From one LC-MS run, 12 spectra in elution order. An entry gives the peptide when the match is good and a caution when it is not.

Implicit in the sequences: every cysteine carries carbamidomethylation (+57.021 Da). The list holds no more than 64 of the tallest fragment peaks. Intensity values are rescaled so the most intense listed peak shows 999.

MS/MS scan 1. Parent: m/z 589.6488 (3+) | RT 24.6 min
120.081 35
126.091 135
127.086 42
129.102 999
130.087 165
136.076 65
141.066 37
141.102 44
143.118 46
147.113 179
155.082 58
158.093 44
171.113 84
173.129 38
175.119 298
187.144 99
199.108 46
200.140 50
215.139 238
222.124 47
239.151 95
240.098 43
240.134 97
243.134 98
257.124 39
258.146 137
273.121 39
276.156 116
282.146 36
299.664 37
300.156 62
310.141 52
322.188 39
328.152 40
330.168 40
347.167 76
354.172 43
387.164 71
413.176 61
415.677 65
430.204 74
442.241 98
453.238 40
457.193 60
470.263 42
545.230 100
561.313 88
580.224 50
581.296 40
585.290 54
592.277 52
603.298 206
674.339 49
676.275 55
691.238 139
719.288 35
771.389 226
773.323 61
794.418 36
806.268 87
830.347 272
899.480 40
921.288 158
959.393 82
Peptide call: (+42.01)-KEAVQQAAKPAPTEEK - 90%
Precursor error: +2.0 ppm
Bond coverage: 10 of 15
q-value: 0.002
Protein match: Pathogen-specific surface antigen, putative (TDE_1511, Q73MJ7)
Ions assigned:
120.081 35 ?
126.091 135 ?
127.086 42 ?
129.102 999 y1-18
130.087 165 y1-17
136.076 65 ?
141.066 37 ?
141.102 44 ?
143.118 46 a1
147.113 179 y1
155.082 58 ?
158.093 44 ?
171.113 84 b1
173.129 38 ?
175.119 298 ?
187.144 99 ?
199.108 46 ?
200.140 50 ?
215.139 238 ?
222.124 47 ?
239.151 95 ?
240.098 43 ?
240.134 97 ?
243.134 98 ?
257.124 39 ?
258.146 137 y2-18
273.121 39 ?
276.156 116 y2
282.146 36 b2-18
299.664 37 b5^2+
300.156 62 b2
310.141 52 int PTE-18
322.188 39 ?
328.152 40 int PTE
330.168 40 ?
347.167 76 ?
354.172 43 ?
387.164 71 ?
413.176 61 ?
415.677 65 ?
430.204 74 ?
442.241 98 ?
453.238 40 b4-17
457.193 60 int PTEE
470.263 42 b4
545.230 100 ?
561.313 88 ?
580.224 50 ?
581.296 40 b5-17
585.290 54 y5-18
592.277 52 ?
603.298 206 y5
674.339 49 y6
676.275 55 ?
691.238 139 ?
719.288 35 ?
771.389 226 y7
773.323 61 ?
794.418 36 ?
806.268 87 ?
830.347 272 ?
899.480 40 y8
921.288 158 ?
959.393 82 ?

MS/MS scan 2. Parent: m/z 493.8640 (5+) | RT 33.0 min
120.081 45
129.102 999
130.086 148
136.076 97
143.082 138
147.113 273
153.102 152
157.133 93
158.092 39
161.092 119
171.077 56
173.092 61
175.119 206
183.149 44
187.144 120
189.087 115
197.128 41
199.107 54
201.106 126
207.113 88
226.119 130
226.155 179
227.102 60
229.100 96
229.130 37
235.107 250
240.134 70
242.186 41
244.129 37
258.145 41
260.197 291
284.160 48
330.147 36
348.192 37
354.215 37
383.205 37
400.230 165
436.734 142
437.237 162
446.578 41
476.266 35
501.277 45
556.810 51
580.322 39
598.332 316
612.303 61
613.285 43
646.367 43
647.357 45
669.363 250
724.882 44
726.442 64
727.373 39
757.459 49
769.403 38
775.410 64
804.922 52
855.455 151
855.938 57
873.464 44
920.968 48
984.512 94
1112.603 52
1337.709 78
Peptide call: STIPKPMTAAEPQKEEKPTPQR at M+1 - 99%
Bond coverage: 11 of 21
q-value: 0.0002
Protein match: Protein-glutamate methylesterase/protein-glutamine glutaminase (cheB, P62646)
Ions assigned:
120.081 45 ?
129.102 999 ?
130.086 148 ?
136.076 97 ?
143.082 138 ?
147.113 273 ?
153.102 152 ?
157.133 93 ?
158.092 39 y1-17
161.092 119 a2
171.077 56 b2-18
173.092 61 ?
175.119 206 y1
183.149 44 ?
187.144 120 ?
189.087 115 b2
197.128 41 ?
199.107 54 ?
201.106 126 ?
207.113 88 ?
226.119 130 int TAA-18
226.155 179 ?
227.102 60 ?
229.100 96 ?
229.130 37 ?
235.107 250 ?
240.134 70 ?
242.186 41 ?
244.129 37 int TAA
258.145 41 ?
260.197 291 ?
284.160 48 b3-18
330.147 36 int PMT
348.192 37 ?
354.215 37 int PQK
383.205 37 y3-17
400.230 165 y3
436.734 142 ?
437.237 162 ?
446.578 41 y11^3+
476.266 35 ?
501.277 45 y4
556.810 51 y9^2+
580.322 39 y5-18
598.332 316 y5
612.303 61 int PQKEE
613.285 43 ?
646.367 43 ?
647.357 45 ?
669.363 250 y11^2+
724.882 44 y12-18^2+
726.442 64 ?
727.373 39 ?
757.459 49 ?
769.403 38 y13^2+
775.410 64 ?
804.922 52 y14^2+
855.455 151 ?
855.938 57 ?
873.464 44 ?
920.968 48 y16^2+
984.512 94 y8
1112.603 52 y9
1337.709 78 y11

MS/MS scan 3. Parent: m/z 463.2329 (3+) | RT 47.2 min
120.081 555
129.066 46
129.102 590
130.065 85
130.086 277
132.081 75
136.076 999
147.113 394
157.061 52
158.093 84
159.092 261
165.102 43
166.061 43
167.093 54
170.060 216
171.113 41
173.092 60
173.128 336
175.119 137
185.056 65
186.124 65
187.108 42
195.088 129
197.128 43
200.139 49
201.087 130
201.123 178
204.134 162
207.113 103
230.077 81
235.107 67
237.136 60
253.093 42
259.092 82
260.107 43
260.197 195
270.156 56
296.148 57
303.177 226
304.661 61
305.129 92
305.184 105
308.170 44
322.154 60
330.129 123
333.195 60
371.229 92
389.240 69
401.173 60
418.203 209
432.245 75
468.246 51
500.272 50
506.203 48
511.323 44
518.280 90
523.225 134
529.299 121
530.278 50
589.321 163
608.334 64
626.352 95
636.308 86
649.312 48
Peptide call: N(+0.98)NVHGIYAEELK - 65%; or NN(+0.98)VHGIYAEELK - 35%
Protein match: Glycine reductase complex protein GrdD (grdD, Q73R52)
Ions assigned (top candidate):
120.081 555 ?
129.066 46 ?
129.102 590 y1-18
130.065 85 ?
130.086 277 y1-17
132.081 75 ?
136.076 999 imm. Y
147.113 394 y1
157.061 52 ?
158.093 84 ?
159.092 261 ?
165.102 43 ?
166.061 43 ?
167.093 54 ?
170.060 216 ?
171.113 41 ?
173.092 60 ?
173.128 336 ?
175.119 137 ?
185.056 65 ?
186.124 65 ?
187.108 42 ?
195.088 129 ?
197.128 43 ?
200.139 49 ?
201.087 130 ?
201.123 178 ?
204.134 162 ?
207.113 103 ?
230.077 81 b2
235.107 67 ?
237.136 60 ?
253.093 42 ?
259.092 82 ?
260.107 43 ?
260.197 195 y2
270.156 56 ?
296.148 57 ?
303.177 226 ?
304.661 61 ?
305.129 92 ?
305.184 105 ?
308.170 44 int HGI
322.154 60 ?
330.129 123 int AEE
333.195 60 ?
371.229 92 y3-18
389.240 69 y3
401.173 60 ?
418.203 209 ?
432.245 75 ?
468.246 51 ?
500.272 50 y4-18
506.203 48 b5-17
511.323 44 ?
518.280 90 y4
523.225 134 b5
529.299 121 ?
530.278 50 y9^2+
589.321 163 y5
608.334 64 ?
626.352 95 ?
636.308 86 b6
649.312 48 ?

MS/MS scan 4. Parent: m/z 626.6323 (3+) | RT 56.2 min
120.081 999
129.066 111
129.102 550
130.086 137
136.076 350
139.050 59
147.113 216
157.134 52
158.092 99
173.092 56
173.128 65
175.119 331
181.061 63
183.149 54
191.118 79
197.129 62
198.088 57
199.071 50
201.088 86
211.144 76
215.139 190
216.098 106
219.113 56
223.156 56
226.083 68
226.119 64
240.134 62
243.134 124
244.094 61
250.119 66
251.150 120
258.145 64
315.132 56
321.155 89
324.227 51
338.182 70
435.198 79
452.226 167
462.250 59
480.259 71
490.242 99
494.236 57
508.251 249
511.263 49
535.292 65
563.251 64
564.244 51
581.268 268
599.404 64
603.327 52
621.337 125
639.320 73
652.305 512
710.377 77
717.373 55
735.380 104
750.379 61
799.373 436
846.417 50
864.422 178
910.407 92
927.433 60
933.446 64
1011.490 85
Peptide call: (+42.01)-GGTLHLNESQFAENYR - 25%
Ions assigned:
120.081 999 imm. F
129.066 111 a2
129.102 550 ?
130.086 137 ?
136.076 350 imm. Y
139.050 59 b2-18
147.113 216 ?
157.134 52 ?
158.092 99 y1-17
173.092 56 int AE-28
173.128 65 ?
175.119 331 y1
181.061 63 ?
183.149 54 ?
191.118 79 int FA-28
197.129 62 int TL-18
198.088 57 int SQ-18
199.071 50 ?
201.088 86 int AE
211.144 76 ?
215.139 190 int TL
216.098 106 int SQ
219.113 56 int FA
223.156 56 int LH-28
226.083 68 int NE-18
226.119 64 ?
240.134 62 ?
243.134 124 ?
244.094 61 int NE
250.119 66 ?
251.150 120 int LH
258.145 64 ?
315.132 56 int AEN
321.155 89 y2-17
324.227 51 ?
338.182 70 y2
435.198 79 y3-17
452.226 167 y3
462.250 59 ?
480.259 71 a5
490.242 99 b5-18
494.236 57 int HLNE
508.251 249 b5
511.263 49 ?
535.292 65 ?
563.251 64 ?
564.244 51 y4-17
581.268 268 y4
599.404 64 ?
603.327 52 b6-18
621.337 125 b6
639.320 73 ?
652.305 512 y5
710.377 77 ?
717.373 55 b7-18
735.380 104 b7
750.379 61 ?
799.373 436 y6
846.417 50 b8-18
864.422 178 b8
910.407 92 y7-17
927.433 60 y7
933.446 64 b9-18
1011.490 85 ?

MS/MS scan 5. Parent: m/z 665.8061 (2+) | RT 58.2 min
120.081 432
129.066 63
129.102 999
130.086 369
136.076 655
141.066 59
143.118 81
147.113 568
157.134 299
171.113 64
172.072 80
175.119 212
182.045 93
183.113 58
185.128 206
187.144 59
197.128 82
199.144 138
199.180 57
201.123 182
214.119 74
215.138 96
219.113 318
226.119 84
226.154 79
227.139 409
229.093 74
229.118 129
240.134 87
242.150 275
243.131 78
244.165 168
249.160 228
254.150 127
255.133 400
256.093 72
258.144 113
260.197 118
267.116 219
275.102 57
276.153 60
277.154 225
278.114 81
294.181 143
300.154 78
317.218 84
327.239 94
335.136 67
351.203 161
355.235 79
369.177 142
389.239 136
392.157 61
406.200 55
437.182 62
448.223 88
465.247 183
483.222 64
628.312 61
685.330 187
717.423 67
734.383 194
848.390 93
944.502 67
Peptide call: (+26.02)-IDNNYGYNGFK - 90%
Precursor error: -1.0 ppm
Bond coverage: 9 of 10
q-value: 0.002
Protein match: Outer membrane protein beta-barrel domain-containing protein (TDE_2308, Q73KB1)
Ions assigned:
120.081 432 imm. F
129.066 63 ?
129.102 999 y1-18
130.086 369 y1-17
136.076 655 imm. Y
141.066 59 ?
143.118 81 ?
147.113 568 y1
157.134 299 ?
171.113 64 ?
172.072 80 ?
175.119 212 ?
182.045 93 ?
183.113 58 ?
185.128 206 ?
187.144 59 ?
197.128 82 ?
199.144 138 ?
199.180 57 ?
201.123 182 ?
214.119 74 ?
215.138 96 ?
219.113 318 ?
226.119 84 ?
226.154 79 ?
227.139 409 a2
229.093 74 ?
229.118 129 ?
240.134 87 ?
242.150 275 ?
243.131 78 ?
244.165 168 ?
249.160 228 ?
254.150 127 ?
255.133 400 b2
256.093 72 ?
258.144 113 ?
260.197 118 ?
267.116 219 ?
275.102 57 ?
276.153 60 ?
277.154 225 y2-17
278.114 81 ?
294.181 143 y2
300.154 78 ?
317.218 84 ?
327.239 94 ?
335.136 67 int NYG
351.203 161 y3
355.235 79 ?
369.177 142 b3
389.239 136 ?
392.157 61 int NNY
406.200 55 ?
437.182 62 ?
448.223 88 y4-17
465.247 183 y4
483.222 64 b4
628.312 61 y5
685.330 187 y6
717.423 67 ?
734.383 194 ?
848.390 93 y7
944.502 67 ?

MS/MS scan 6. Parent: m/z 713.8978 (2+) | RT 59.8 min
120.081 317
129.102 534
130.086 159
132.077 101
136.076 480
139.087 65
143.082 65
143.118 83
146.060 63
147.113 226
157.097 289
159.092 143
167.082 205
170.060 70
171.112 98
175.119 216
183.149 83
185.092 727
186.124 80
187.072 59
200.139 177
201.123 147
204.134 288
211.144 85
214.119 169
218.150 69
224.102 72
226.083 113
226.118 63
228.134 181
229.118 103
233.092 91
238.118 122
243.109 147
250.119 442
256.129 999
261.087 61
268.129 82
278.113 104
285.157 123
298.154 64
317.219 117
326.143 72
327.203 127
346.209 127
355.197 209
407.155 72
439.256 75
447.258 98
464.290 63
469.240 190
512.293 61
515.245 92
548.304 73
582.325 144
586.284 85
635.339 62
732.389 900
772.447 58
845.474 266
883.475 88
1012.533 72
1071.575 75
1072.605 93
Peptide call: (+42.01)-AAAVNIIPSTTGAAK - 90%
Precursor error: -1.2 ppm
Bond coverage: 12 of 14
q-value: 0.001
Protein match: Glyceraldehyde-3-phosphate dehydrogenase (gap, Q73MM0)
Ions assigned:
120.081 317 ?
129.102 534 y1-18
130.086 159 y1-17
132.077 101 ?
136.076 480 ?
139.087 65 ?
143.082 65 int AA
143.118 83 int AV-28
146.060 63 ?
147.113 226 y1
157.097 289 a2
159.092 143 ?
167.082 205 b2-18
170.060 70 ?
171.112 98 int AV
175.119 216 ?
183.149 83 int IP-28
185.092 727 b2
186.124 80 int VN-28
187.072 59 ?
200.139 177 y2-18
201.123 147 y2-17
204.134 288 ?
211.144 85 int IP
214.119 169 int VN
218.150 69 y2
224.102 72 ?
226.083 113 ?
226.118 63 ?
228.134 181 a3
229.118 103 ?
233.092 91 ?
238.118 122 b3-18
243.109 147 ?
250.119 442 ?
256.129 999 b3
261.087 61 ?
268.129 82 ?
278.113 104 ?
285.157 123 int AVN
298.154 64 ?
317.219 117 ?
326.143 72 ?
327.203 127 a4
346.209 127 y4
355.197 209 b4
407.155 72 ?
439.256 75 ?
447.258 98 y5
464.290 63 ?
469.240 190 b5
512.293 61 ?
515.245 92 int PSTTGA
548.304 73 y6
582.325 144 b6
586.284 85 ?
635.339 62 y7
732.389 900 y8
772.447 58 ?
845.474 266 y9
883.475 88 ?
1012.533 72 ?
1071.575 75 ?
1072.605 93 y11

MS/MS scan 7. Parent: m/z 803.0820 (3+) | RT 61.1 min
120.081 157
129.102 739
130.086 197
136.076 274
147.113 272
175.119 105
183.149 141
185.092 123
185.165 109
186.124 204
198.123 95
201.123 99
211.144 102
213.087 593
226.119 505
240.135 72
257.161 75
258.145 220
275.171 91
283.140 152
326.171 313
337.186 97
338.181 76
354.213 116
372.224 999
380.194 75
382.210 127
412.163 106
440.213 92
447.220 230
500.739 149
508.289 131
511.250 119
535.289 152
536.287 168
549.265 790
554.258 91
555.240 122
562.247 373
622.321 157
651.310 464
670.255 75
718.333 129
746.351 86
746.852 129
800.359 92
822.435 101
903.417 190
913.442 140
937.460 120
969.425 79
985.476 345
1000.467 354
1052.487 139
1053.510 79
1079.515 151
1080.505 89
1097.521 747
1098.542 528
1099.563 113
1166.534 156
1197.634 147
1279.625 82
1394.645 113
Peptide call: GKPQGVETGMLVLPPGQGVN(+0.98)GNEK - 90%
Precursor error: +1.2 ppm
Bond coverage: 10 of 23
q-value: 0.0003
Protein match: DUF1565 domain-containing protein (TDE_2210, Q73KK8)
Ions assigned:
120.081 157 ?
129.102 739 y1-18
130.086 197 y1-17
136.076 274 ?
147.113 272 y1
175.119 105 ?
183.149 141 int LP-28
185.092 123 ?
185.165 109 ?
186.124 204 b2
198.123 95 ?
201.123 99 ?
211.144 102 int LP
213.087 593 ?
226.119 505 b5-17^2+
240.135 72 ?
257.161 75 ?
258.145 220 y2-18
275.171 91 ?
283.140 152 int PQG
326.171 313 ?
337.186 97 ?
338.181 76 ?
354.213 116 int KPQ
372.224 999 ?
380.194 75 int PPGQ
382.210 127 int PQGV
412.163 106 ?
440.213 92 ?
447.220 230 y4
500.739 149 y10^2+
508.289 131 ?
511.250 119 int PQGVE
535.289 152 ?
536.287 168 ?
549.265 790 y11^2+
554.258 91 int PGQGVN(+0.98)
555.240 122 ?
562.247 373 y5
622.321 157 ?
651.310 464 ?
670.255 75 ?
718.333 129 y7
746.351 86 ?
746.852 129 ?
800.359 92 ?
822.435 101 ?
903.417 190 y9
913.442 140 ?
937.460 120 ?
969.425 79 ?
985.476 345 b10
1000.467 354 y10
1052.487 139 ?
1053.510 79 ?
1079.515 151 y11-18
1080.505 89 y11-17
1097.521 747 y11
1098.542 528 ?
1099.563 113 ?
1166.534 156 ?
1197.634 147 b12
1279.625 82 ?
1394.645 113 ?

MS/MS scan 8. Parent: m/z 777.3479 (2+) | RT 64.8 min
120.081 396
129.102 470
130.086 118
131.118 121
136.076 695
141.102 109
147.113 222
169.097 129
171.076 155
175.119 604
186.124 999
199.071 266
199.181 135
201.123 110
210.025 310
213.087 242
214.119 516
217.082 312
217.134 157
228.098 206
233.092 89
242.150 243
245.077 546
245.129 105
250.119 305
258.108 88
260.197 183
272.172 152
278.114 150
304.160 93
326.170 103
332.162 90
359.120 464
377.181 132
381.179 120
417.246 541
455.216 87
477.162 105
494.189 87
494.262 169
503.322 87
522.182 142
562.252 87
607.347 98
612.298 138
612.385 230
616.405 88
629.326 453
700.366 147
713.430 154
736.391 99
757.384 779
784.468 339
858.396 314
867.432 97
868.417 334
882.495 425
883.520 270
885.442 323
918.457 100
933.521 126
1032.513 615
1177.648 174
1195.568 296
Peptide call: N(+0.98)ENYFQGAPDIER - 98%
Precursor error: +1.2 ppm
Bond coverage: 10 of 12
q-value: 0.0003
Protein match: Oligopeptide/dipeptide ABC transporter, peptide-binding protein (TDE_1273, Q73N82)
Ions assigned:
120.081 396 imm. F
129.102 470 ?
130.086 118 ?
131.118 121 ?
136.076 695 imm. Y
141.102 109 int AP-28
147.113 222 ?
169.097 129 int AP
171.076 155 ?
175.119 604 y1
186.124 999 ?
199.071 266 ?
199.181 135 ?
201.123 110 ?
210.025 310 ?
213.087 242 int PD
214.119 516 ?
217.082 312 a2
217.134 157 ?
228.098 206 ?
233.092 89 ?
242.150 243 ?
245.077 546 b2
245.129 105 ?
250.119 305 int NY-28
258.108 88 ?
260.197 183 ?
272.172 152 ?
278.114 150 int NY
304.160 93 y2
326.170 103 int PDI
332.162 90 ?
359.120 464 b3
377.181 132 ?
381.179 120 ?
417.246 541 y3
455.216 87 int PDIE
477.162 105 ?
494.189 87 a4
494.262 169 ?
503.322 87 ?
522.182 142 b4
562.252 87 ?
607.347 98 ?
612.298 138 y5-17
612.385 230 ?
616.405 88 ?
629.326 453 y5
700.366 147 y6
713.430 154 ?
736.391 99 ?
757.384 779 y7
784.468 339 ?
858.396 314 ?
867.432 97 y8-18
868.417 334 y8-17
882.495 425 ?
883.520 270 ?
885.442 323 y8
918.457 100 ?
933.521 126 ?
1032.513 615 y9
1177.648 174 ?
1195.568 296 y10

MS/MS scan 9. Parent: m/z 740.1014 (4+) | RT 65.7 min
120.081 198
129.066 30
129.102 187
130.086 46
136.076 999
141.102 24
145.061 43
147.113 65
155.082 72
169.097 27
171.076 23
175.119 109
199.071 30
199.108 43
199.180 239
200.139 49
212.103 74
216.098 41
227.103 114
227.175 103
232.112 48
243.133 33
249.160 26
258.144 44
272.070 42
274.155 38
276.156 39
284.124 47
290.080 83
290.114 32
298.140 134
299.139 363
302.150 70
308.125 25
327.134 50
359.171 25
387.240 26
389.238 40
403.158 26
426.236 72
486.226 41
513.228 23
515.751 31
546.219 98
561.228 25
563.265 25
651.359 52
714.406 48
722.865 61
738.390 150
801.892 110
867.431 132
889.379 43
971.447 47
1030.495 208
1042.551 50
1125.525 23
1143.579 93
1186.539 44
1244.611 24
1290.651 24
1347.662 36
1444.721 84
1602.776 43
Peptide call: YYSGAPEAKPADFDPGFLYESGQYKR at M+1 - 90%
Bond coverage: 10 of 25
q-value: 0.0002
Protein match: Lipoprotein (TDE_0803, Q73PJ6)
Ions assigned:
120.081 198 imm. F
129.066 30 int GA
129.102 187 ?
130.086 46 ?
136.076 999 imm. Y
141.102 24 int AP-28
145.061 43 int SG
147.113 65 ?
155.082 72 int PG
169.097 27 int AP
171.076 23 ?
175.119 109 y1
199.071 30 ?
199.108 43 int PE-28
199.180 239 ?
200.139 49 int AK
212.103 74 ?
216.098 41 int SGA
227.103 114 int PE
227.175 103 ?
232.112 48 ?
243.133 33 ?
249.160 26 ?
258.144 44 ?
272.070 42 ?
274.155 38 ?
276.156 39 ?
284.124 47 int PAD
290.080 83 ?
290.114 32 int YSG-18
298.140 134 int APE
299.139 363 a2
302.150 70 int PGF
308.125 25 int YSG
327.134 50 b2
359.171 25 ?
387.240 26 ?
389.238 40 ?
403.158 26 ?
426.236 72 int PEAK
486.226 41 ?
513.228 23 ?
515.751 31 y8^2+
546.219 98 int PADFD
561.228 25 ?
563.265 25 ?
651.359 52 y5
714.406 48 ?
722.865 61 y12^2+
738.390 150 y6
801.892 110 ?
867.431 132 y7
889.379 43 ?
971.447 47 ?
1030.495 208 y8
1042.551 50 ?
1125.525 23 ?
1143.579 93 y9
1186.539 44 ?
1244.611 24 ?
1290.651 24 y10
1347.662 36 y11
1444.721 84 y12
1602.776 43 ?

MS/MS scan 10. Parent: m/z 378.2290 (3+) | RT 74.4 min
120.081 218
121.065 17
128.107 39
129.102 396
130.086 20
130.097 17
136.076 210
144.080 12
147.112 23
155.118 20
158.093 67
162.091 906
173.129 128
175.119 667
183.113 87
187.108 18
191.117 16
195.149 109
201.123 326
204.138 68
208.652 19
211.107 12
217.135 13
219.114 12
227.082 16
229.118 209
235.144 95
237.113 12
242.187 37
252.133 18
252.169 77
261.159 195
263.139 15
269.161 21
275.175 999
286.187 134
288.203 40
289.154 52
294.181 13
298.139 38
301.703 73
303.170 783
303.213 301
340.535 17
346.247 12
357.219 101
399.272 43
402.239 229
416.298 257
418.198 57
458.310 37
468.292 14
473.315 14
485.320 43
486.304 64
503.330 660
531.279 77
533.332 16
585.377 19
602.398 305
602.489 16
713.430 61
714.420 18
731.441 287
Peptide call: (+26.02)-LYVEVSLKR - 90%
Precursor error: -0.0 ppm
Bond coverage: 7 of 8
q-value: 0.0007
Protein match: Treponemal membrane protein, putative (TDE_2432, Q73JI6)
Ions assigned:
120.081 218 ?
121.065 17 ?
128.107 39 ?
129.102 396 ?
130.086 20 ?
130.097 17 ?
136.076 210 imm. Y
144.080 12 ?
147.112 23 ?
155.118 20 ?
158.093 67 y1-17
162.091 906 ?
173.129 128 int SL-28
175.119 667 y1
183.113 87 int SL-18
187.108 18 int VS
191.117 16 ?
195.149 109 ?
201.123 326 int SL
204.138 68 ?
208.652 19 y3^2+
211.107 12 int VE-18
217.135 13 ?
219.114 12 ?
227.082 16 ?
229.118 209 int VE
235.144 95 int YV-28
237.113 12 ?
242.187 37 int LK
252.133 18 ?
252.169 77 y4^2+
261.159 195 ?
263.139 15 int YV
269.161 21 ?
275.175 999 a2
286.187 134 y2-17
288.203 40 ?
289.154 52 ?
294.181 13 ?
298.139 38 ?
301.703 73 y5^2+
303.170 783 b2
303.213 301 y2
340.535 17 ?
346.247 12 ?
357.219 101 y6-18^2+
399.272 43 y3-17
402.239 229 b3
416.298 257 y3
418.198 57 ?
458.310 37 ?
468.292 14 ?
473.315 14 ?
485.320 43 y4-18
486.304 64 y4-17
503.330 660 y4
531.279 77 b4
533.332 16 ?
585.377 19 y5-17
602.398 305 y5
602.489 16 ?
713.430 61 y6-18
714.420 18 y6-17
731.441 287 y6

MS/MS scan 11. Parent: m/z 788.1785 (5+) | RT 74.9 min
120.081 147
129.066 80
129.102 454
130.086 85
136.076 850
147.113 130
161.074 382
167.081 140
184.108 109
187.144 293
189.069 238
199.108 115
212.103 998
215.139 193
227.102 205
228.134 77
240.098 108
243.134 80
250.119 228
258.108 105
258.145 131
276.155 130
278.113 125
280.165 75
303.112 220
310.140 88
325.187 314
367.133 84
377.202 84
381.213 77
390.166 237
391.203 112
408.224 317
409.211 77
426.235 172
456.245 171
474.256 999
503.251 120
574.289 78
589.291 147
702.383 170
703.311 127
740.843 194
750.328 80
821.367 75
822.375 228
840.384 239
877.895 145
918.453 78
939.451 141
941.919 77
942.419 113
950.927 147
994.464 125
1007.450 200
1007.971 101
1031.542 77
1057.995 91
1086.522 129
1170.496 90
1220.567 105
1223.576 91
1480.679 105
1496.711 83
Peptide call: GMNYSELKAPEYLPNLTIEQYGEAHFVHNDPTEK at M+2 - 95%
Bond coverage: 17 of 33
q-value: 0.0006
Protein match: corrinoid adenosyltransferase (cobO, Q73R81)
Ions assigned:
120.081 147 imm. F
129.066 80 ?
129.102 454 y1-18
130.086 85 y1-17
136.076 850 imm. Y
147.113 130 y1
161.074 382 a2
167.081 140 ?
184.108 109 int PN-28
187.144 293 int LT-28
189.069 238 b2
199.108 115 int PT
212.103 998 int PN
215.139 193 int LT
227.102 205 int PE
228.134 77 int NL
240.098 108 int EQ-18
243.134 80 int EL
250.119 228 int NY-28
258.108 105 int EQ
258.145 131 y2-18
276.155 130 y2
278.113 125 int NY
280.165 75 ?
303.112 220 b3
310.140 88 ?
325.187 314 int LPN
367.133 84 int HND
377.202 84 y3
381.213 77 ?
390.166 237 int PEY
391.203 112 ?
408.224 317 ?
409.211 77 ?
426.235 172 int KAPE
456.245 171 y4-18
474.256 999 y4
503.251 120 int PEYL
574.289 78 ?
589.291 147 ?
702.383 170 ?
703.311 127 ?
740.843 194 y13^2+
750.328 80 ?
821.367 75 ?
822.375 228 y14^2+
840.384 239 y7
877.895 145 y15-17^2+
918.453 78 ?
939.451 141 y8
941.919 77 y16-18^2+
942.419 113 y16-17^2+
950.927 147 y16^2+
994.464 125 b9
1007.450 200 ?
1007.971 101 ?
1031.542 77 ?
1057.995 91 y18^2+
1086.522 129 y9
1170.496 90 ?
1220.567 105 b11
1223.576 91 y10
1480.679 105 y13
1496.711 83 b13

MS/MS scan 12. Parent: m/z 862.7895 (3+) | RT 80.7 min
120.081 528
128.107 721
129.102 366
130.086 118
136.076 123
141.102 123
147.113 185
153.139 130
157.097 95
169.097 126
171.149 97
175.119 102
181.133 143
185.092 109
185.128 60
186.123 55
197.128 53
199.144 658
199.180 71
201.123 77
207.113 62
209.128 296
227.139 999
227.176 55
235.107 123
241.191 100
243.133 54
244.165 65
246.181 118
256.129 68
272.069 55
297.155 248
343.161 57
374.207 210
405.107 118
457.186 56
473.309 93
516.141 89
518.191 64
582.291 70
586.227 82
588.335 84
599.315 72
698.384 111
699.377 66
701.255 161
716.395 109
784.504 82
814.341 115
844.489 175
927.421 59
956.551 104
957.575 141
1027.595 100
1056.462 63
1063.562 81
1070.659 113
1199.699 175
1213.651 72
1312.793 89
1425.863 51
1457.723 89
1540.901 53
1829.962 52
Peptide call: (+42.01)-LAFSPAQCEDLIELLKQDNLVK - 85%
Precursor error: +2.2 ppm
Bond coverage: 16 of 21
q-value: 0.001
Protein match: Uncharacterized protein (TDE_1642, Q73M67)
Ions assigned:
120.081 528 imm. F
128.107 721 a1
129.102 366 y1-18
130.086 118 y1-17
136.076 123 ?
141.102 123 int PA-28
147.113 185 y1
153.139 130 ?
157.097 95 int SP-28
169.097 126 int PA
171.149 97 ?
175.119 102 ?
181.133 143 ?
185.092 109 int SP
185.128 60 ?
186.123 55 ?
197.128 53 ?
199.144 658 a2
199.180 71 int LI-28
201.123 77 ?
207.113 62 int FS-28
209.128 296 b2-18
227.139 999 b2
227.176 55 int LI
235.107 123 int FS
241.191 100 ?
243.133 54 int IE
244.165 65 ?
246.181 118 y2
256.129 68 int SPA
272.069 55 ?
297.155 248 int PAQ
343.161 57 int DNL
374.207 210 b3
405.107 118 int CED
457.186 56 int PAQC
473.309 93 y4
516.141 89 ?
518.191 64 int CEDL
582.291 70 ?
586.227 82 int PAQCE
588.335 84 y5
599.315 72 ?
698.384 111 y6-18
699.377 66 ?
701.255 161 int PAQCED
716.395 109 y6
784.504 82 ?
814.341 115 ?
844.489 175 y7
927.421 59 ?
956.551 104 ?
957.575 141 y8
1027.595 100 ?
1056.462 63 ?
1063.562 81 y18^2+
1070.659 113 y9
1199.699 175 y10
1213.651 72 ?
1312.793 89 y11
1425.863 51 y12
1457.723 89 ?
1540.901 53 y13
1829.962 52 y15

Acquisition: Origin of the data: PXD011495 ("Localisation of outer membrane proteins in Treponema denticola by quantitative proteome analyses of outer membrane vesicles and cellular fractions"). Species: Treponema denticola ATCC 35405. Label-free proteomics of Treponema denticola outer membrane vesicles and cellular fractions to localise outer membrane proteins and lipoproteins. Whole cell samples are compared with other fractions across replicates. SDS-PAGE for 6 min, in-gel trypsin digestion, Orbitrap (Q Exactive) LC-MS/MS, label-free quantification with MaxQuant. Experimental condition: strain: ATCC 35405. Protease used: trypsin. Run on Q Exactive.